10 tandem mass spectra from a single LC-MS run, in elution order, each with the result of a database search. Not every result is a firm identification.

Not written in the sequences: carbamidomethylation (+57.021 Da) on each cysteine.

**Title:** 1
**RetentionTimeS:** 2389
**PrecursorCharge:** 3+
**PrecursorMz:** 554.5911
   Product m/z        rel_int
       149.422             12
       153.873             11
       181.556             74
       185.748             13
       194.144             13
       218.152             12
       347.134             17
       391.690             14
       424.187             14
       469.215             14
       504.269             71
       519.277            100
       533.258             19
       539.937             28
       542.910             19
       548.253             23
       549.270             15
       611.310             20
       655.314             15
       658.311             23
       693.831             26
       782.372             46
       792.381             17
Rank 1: M[Oxidation]QALEQYPAHENSK
Assignment confidence: weak
Other possibilities: none in contention
Peak annotations:
- b3, 347.134
- y7^2, 391.690
- int. YPAH, 469.215
- y11^2, 658.311
- y12^2, 693.831
- y7, 782.372

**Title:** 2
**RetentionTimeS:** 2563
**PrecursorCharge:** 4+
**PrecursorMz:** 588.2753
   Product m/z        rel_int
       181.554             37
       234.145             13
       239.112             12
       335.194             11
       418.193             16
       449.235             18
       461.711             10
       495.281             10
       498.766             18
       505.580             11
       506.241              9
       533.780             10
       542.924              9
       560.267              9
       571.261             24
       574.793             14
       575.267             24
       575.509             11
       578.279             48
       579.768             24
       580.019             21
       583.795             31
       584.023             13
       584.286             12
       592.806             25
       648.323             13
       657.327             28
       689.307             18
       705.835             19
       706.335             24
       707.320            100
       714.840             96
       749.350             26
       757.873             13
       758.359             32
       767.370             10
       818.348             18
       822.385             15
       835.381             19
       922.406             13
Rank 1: HTFGQKPSLSTEDSQEENTSK
Assignment confidence: very strong
Other possibilities: none in contention
Explained intensity: 76%
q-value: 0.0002
Taxon: Mus musculus
Peak annotations:
- y2, 234.145
- b2, 239.112
- y3, 335.194
- y7^2, 418.193
- y4, 449.235
- y8^2, 461.711
- b9^2, 498.766
- y5-H2O, 560.267
- b5, 571.261
- y5, 578.279
- b11-H2O^2, 583.795
- precursor-NH3^4, 584.023
- b11^2, 592.806
- b12-H2O^2, 648.323
- b12^2, 657.327
- y6-H2O, 689.307
- b13-H2O^2, 705.835
- b13-H2O^2 M+1, 706.335
- y6, 707.320
- b13^2, 714.840
- b14-H2O^2, 749.350
- b14^2, 758.359
- y7-NH3, 818.348
- b15^2, 822.385
- y7, 835.381
- y8, 922.406

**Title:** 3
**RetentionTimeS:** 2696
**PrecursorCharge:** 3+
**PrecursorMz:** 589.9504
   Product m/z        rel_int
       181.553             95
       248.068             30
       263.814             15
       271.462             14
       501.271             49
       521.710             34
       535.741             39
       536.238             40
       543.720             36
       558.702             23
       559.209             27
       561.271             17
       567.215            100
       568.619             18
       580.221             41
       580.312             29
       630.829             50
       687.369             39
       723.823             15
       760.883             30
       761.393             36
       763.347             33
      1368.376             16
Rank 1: SCM[Oxidation]LTGTPESVQSAKR
Assignment confidence: strong
Other possibilities: none in contention
Explained intensity: 30%
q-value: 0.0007
Taxon: Mus musculus
Peak annotations:
- b2, 248.068
- y9^2, 501.271
- precursor-CH4SO^3, 568.619
- y11^2, 580.312
- y12^2, 630.829
- y13^2, 687.369
- y14^2, 760.883

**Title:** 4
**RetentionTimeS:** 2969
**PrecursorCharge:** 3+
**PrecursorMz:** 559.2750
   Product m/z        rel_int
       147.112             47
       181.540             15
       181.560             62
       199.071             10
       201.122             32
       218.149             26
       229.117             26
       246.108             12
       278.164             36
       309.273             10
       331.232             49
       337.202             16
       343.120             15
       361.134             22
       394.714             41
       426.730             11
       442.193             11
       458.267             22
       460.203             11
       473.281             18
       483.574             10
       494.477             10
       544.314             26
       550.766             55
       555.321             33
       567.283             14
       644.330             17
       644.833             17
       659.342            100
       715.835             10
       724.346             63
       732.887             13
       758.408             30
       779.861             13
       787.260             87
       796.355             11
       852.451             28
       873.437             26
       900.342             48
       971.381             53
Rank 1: VECGSKYPEAPPSVR
Assignment confidence: strong
Other possibilities: none in contention
Explained intensity: 27%
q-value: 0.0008
Taxon: Mus musculus
Peak annotations:
- a2, 201.122
- b2, 229.117
- y5^2, 278.164
- y8^2, 426.730
- y4, 458.267
- y5, 555.321
- y12^2, 644.330
- y12^2 M+1, 644.833
- y13-NH3^2, 715.835
- y13^2, 724.346
- y14-H2O^2, 779.861
- y8, 852.451
Likely interfering peptide: SGTDVDAANLR (2+, m/z 559.78): b3 246.108, b4 361.134, b5 460.203, y4 473.281, y5 544.314, y6 659.342, y7 758.408, y8 873.437

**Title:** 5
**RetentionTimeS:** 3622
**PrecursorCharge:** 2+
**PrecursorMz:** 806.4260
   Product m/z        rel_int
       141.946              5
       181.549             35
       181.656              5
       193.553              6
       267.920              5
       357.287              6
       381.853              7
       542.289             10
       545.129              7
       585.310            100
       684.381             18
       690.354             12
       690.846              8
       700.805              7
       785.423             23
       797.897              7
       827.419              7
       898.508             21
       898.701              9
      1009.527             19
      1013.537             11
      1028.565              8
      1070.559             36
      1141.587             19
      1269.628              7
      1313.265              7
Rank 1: LTQQAGDLTVPAGGQR
Assignment confidence: strong
Other possibilities: none in contention
Explained intensity: 70%
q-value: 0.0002
Taxon: Mus musculus
Peak annotations:
- b5, 542.289
- y6, 585.310
- y7, 684.381
- y14-H2O^2, 690.354
- y14-NH3^2, 690.846
- y8, 785.423
- b8, 827.419
- y9, 898.508
- b10-H2O, 1009.527
- y10, 1013.537
- y11, 1070.559
- y12, 1141.587

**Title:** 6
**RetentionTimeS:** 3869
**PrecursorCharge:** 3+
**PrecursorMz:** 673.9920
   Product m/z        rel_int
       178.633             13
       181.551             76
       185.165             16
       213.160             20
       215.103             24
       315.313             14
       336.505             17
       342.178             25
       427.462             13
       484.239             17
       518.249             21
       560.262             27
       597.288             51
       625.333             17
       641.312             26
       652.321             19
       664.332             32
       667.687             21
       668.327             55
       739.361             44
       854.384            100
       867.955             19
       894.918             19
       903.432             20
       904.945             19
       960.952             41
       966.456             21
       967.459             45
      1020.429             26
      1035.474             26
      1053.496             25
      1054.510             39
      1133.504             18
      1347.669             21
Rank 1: VDQSLHTNASLDAASEYAK
Assignment confidence: strong
Other possibilities: none in contention
Explained intensity: 58%
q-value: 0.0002
Taxon: Mus musculus
Peak annotations:
- b2, 215.103
- y9^2, 484.239
- b10-H2O^2, 518.249
- y5, 597.288
- b12^2, 641.312
- y6, 668.327
- y7, 739.361
- y8, 854.384
- y17-NH3^2, 894.918
- y17^2, 903.432
- y18^2, 960.952
- b9, 966.456
- y9, 967.459
- b10-H2O, 1035.474
- b10, 1053.496
- y10, 1054.510

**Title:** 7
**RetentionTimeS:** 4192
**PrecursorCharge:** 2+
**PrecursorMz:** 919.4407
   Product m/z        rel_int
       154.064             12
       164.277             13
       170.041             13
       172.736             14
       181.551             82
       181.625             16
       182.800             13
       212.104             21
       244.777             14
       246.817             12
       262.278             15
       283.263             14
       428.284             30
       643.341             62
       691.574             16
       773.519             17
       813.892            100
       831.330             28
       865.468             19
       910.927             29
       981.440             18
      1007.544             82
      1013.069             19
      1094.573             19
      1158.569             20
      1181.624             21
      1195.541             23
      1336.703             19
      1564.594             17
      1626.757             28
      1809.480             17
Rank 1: PNPSCTSSPGPLPEEIR
Assignment confidence: strong
Other possibilities: none in contention
Explained intensity: 50%
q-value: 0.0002
Taxon: Mus musculus
Peak annotations:
- b2, 212.104
- y5, 643.341
- y15^2, 813.892
- b8, 831.330
- precursor-NH3^2, 910.927
- y9, 1007.544
- y10, 1094.573
- y11, 1181.624
- b12, 1195.541
- y15, 1626.757

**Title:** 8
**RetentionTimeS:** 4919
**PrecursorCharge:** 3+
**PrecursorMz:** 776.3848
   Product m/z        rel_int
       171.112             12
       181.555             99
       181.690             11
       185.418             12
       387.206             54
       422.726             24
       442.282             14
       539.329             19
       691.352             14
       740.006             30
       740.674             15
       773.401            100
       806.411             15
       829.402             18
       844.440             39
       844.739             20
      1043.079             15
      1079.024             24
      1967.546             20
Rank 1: AVDTEEGPKWEAGLAPETELGK
Assignment confidence: weak
Other possibilities: none in contention
Peak annotations:
- b2, 171.112
- y7^2, 387.206
- y8^2, 422.726
- y7, 773.401
- y8, 844.440
- y20^2, 1079.024

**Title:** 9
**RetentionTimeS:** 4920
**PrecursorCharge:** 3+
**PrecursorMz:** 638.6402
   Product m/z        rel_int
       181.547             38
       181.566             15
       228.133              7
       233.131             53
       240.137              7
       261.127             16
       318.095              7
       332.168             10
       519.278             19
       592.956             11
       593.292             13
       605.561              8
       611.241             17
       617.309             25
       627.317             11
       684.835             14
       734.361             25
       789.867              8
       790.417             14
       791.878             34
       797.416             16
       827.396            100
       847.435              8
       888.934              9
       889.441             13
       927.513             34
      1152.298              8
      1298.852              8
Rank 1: M[Oxidation]IADVDTDSPREVFFR
Assignment confidence: strong
Other possibilities: none in contention
Explained intensity: 56%
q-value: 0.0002
Taxon: Mus musculus
Peak annotations:
- a2, 233.131
- b2, 261.127
- b3, 332.168
- y8^2, 519.278
- precursor-CH4SO^3, 617.309
- y10^2, 627.317
- y11^2, 684.835
- y12^2, 734.361
- y13^2, 791.878
- y14^2, 827.396

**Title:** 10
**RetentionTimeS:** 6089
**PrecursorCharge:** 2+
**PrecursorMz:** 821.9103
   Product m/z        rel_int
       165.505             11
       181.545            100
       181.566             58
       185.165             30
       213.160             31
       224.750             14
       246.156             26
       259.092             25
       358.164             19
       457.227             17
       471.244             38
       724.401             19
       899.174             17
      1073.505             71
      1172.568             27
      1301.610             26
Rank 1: VIEEVSDM[Oxidation]FAFIAR
Assignment confidence: strong
Other possibilities: none in contention
Explained intensity: 55%
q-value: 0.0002
Taxon: Mus musculus
Peak annotations:
- a2, 185.165
- b2, 213.160
- y2, 246.156
- int. EE, 259.092
- b4, 471.244
- y6, 724.401
- y9, 1073.505
- y10, 1172.568
- y11, 1301.610

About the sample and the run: The sample material stems from Mus musculus. Conditions of this sample: strain: immortalized bone-marrow-derived macrophages (iBMDM); material: cells; genotype: AOAH knockout; treatment: Pam3CSK4 priming then transfected Kdo2-lipid A (double stimulation); time: 6 h priming then 24 h transfection. Proteins were digested with trypsin. Run on LTQ Orbitrap Elite, fragmented with HCD.